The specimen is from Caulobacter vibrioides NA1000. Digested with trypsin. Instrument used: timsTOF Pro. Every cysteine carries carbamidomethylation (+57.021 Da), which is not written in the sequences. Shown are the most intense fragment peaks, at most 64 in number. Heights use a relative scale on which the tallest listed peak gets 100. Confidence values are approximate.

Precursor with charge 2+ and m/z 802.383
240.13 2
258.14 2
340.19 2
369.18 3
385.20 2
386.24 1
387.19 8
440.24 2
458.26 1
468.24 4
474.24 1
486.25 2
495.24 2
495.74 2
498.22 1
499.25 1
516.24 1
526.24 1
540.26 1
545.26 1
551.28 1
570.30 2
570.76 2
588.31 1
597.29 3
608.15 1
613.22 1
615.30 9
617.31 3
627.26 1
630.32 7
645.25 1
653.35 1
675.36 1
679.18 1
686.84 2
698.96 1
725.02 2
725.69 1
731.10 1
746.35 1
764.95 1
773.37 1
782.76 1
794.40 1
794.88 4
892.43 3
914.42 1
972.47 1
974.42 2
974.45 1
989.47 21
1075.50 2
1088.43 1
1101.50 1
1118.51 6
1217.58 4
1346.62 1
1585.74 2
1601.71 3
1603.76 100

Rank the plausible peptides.
#1 EKEVEPFDTPEQR	0.99

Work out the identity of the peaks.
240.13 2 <b2-18>
258.14 2 <b2>
340.19 2 <unassigned>
369.18 3 <b3-18>
385.20 2 <unassigned>
386.24 1 <unassigned>
387.19 8 <b3>
440.24 2 <unassigned>
458.26 1 <unassigned>
468.24 4 <b4-18>
474.24 1 <unassigned>
486.25 2 <b4>
495.24 2 <y8^2>
495.74 2 <unassigned>
498.22 1 <unassigned>
499.25 1 <unassigned>
516.24 1 <unassigned>
526.24 1 <unassigned>
540.26 1 <unassigned>
545.26 1 <unassigned>
551.28 1 <unassigned>
570.30 2 <unassigned>
570.76 2 <unassigned>
588.31 1 <unassigned>
597.29 3 <b5-18>
608.15 1 <unassigned>
613.22 1 <unassigned>
615.30 9 <b5>
617.31 3 <unassigned>
627.26 1 <unassigned>
630.32 7 <y5>
645.25 1 <unassigned>
653.35 1 <unassigned>
675.36 1 <unassigned>
679.18 1 <unassigned>
686.84 2 <unassigned>
698.96 1 <unassigned>
725.02 2 <unassigned>
725.69 1 <unassigned>
731.10 1 <unassigned>
746.35 1 <unassigned>
764.95 1 <unassigned>
773.37 1 <unassigned>
782.76 1 <unassigned>
794.40 1 <unassigned>
794.88 4 <unassigned>
892.43 3 <y7>
914.42 1 <unassigned>
972.47 1 <unassigned>
974.42 2 <unassigned>
974.45 1 <b8>
989.47 21 <y8>
1075.50 2 <b9>
1088.43 1 <unassigned>
1101.50 1 <y9-17>
1118.51 6 <y9>
1217.58 4 <y10>
1346.62 1 <y11>
1585.74 2 <unassigned>
1601.71 3 <unassigned>
1603.76 100 <parent>

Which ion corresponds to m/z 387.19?
Ion b3 is the peak at m/z 387.19: the first 3 residues (EKE), charge 1+.